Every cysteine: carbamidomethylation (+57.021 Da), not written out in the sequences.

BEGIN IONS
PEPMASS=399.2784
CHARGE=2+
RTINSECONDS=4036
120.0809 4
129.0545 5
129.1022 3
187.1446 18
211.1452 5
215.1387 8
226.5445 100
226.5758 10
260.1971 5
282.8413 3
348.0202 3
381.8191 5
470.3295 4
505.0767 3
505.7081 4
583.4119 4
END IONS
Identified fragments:
260.1971,y2 +LK
470.3295,y4 +PL
583.4119,y5 +L
215.1387,b2 +TL
129.1022,y1-H2O
187.1446,a2
Best match: TLLPLLK 0.85
Elemental formula: C39H72N8O9
Cleavages seen: 3 of 6
Neutral mass: 796.542 Da

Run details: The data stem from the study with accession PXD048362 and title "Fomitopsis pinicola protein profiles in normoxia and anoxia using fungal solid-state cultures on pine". In terms of species, the sample is from Fomitopsis pinicola. Cleavage enzyme: trypsin. The spectra were recorded on Orbitrap Exploris 480.